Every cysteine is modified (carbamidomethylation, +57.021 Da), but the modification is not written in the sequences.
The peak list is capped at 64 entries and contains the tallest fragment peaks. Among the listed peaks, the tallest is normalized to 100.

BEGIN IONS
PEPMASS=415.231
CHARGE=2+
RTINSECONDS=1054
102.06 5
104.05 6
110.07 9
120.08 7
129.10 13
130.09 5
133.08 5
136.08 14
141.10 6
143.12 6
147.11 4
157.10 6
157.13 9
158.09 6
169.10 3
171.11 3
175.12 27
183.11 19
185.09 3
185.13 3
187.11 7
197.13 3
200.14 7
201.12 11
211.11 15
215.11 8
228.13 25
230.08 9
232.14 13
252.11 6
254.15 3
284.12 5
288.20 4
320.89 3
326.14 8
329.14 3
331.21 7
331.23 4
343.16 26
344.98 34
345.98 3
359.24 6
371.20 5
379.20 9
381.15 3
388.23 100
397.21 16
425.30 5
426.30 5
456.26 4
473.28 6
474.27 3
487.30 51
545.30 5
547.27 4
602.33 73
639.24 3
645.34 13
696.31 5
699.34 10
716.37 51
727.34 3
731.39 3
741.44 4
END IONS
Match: LNDVGVGR (prob. 0.99)
Molecular formula: C34H60N12O12; Explained intensity: 62%; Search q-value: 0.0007; Residues the ladder does not order: none
Matched peaks:
129.10  int. VG-CO
157.10  int. VG
158.09  y1-NH3
175.12  y1
200.14  a2
211.11  b2-NH3
215.11  y2-NH3
228.13  b2
230.08  int. ND
232.14  y2
326.14  b3-NH3
329.14  int. NDV
331.21  y3
343.16  b3
371.20  y4-NH3
388.23  y4
487.30  y5
602.33  y6
699.34  y7-NH3
716.37  y7
Probable co-eluting peptide: NHEEEMNALR, charge 3, m/z 414.86; its peaks: b2 252.11, y2 288.20, y3 359.24, b3 381.15, y4 473.28, b5 639.24

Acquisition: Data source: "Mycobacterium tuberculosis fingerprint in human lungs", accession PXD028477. Species listed for the study: Homo sapiens and Mycobacterium tuberculosis H37Rv. Experimental condition: material: exhaled breath condensate; extract: total protein, trypsin digest. Cleavage enzyme: trypsin. Data were collected on Q Exactive HF-X.